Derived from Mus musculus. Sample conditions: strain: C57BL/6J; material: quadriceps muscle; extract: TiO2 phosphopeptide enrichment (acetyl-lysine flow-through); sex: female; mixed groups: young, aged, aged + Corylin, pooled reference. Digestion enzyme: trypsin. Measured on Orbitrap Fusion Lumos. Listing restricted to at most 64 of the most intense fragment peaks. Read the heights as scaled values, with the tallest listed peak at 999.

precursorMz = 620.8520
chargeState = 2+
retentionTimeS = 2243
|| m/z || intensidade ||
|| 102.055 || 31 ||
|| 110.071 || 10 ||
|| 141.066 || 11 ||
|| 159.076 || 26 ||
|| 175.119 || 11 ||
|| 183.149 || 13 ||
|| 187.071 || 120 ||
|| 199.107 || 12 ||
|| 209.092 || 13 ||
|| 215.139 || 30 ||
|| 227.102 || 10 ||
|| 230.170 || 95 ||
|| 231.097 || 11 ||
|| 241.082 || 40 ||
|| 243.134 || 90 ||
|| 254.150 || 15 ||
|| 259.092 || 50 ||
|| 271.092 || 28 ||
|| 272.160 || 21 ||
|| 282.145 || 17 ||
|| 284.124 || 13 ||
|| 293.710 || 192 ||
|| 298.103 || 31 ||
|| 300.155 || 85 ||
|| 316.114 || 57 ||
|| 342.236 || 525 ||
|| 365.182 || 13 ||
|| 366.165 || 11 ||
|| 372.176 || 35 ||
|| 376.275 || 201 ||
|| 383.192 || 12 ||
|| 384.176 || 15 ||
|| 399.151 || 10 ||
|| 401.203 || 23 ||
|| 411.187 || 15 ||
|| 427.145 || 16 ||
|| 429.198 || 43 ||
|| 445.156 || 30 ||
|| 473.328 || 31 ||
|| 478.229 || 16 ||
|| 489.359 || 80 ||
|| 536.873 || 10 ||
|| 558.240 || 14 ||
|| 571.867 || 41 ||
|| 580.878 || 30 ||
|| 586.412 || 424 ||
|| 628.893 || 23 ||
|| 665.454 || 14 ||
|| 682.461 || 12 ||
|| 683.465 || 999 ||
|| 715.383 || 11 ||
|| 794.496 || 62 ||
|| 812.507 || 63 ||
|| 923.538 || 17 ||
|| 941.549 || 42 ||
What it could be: {"GEIEEPPLK[TMT6plex]": "99%"}
Modifications: a TMT 6/10/11-plex tag on K9; Theoretical neutral mass: 1239.6914 Da; Mass error: -1.5 ppm; Matched intensity: 83%; Backbone bonds with an ion: 7 of 8; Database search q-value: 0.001; From protein: Triadin (Trdn, E9Q9K5); Position in protein: 132-140; Protein's organism: Mus musculus; Residues whose order the peaks leave open: G1-E2
What each peak is: immonium E at 102.055, a(2)+ at 159.076, b(2)+ at 187.071, EP-CO internal at 199.107, EP-H2O internal at 209.092, EI-CO internal at 215.139, EP internal at 227.102, cleaved tag at 230.170, EE-CO internal at 231.097, EE-H2O internal at 241.082, EI internal at 243.134, EE internal at 259.092, a(3)+ at 272.160, b(3)-H2O+ at 282.145, b(3)+ at 300.155, y(4)++ at 342.236, EIE internal at 372.176, y(1)+ at 376.275, a(4)+ at 401.203, b(4)-H2O+ at 411.187, b(4)+ at 429.198, y(2)+ at 489.359, b(5)+ at 558.240, y(3)+ at 586.412, y(4)-H2O+ at 665.454, y(4)+ at 683.465, y(5)-H2O+ at 794.496, y(5)+ at 812.507, y(6)-H2O+ at 923.538, y(6)+ at 941.549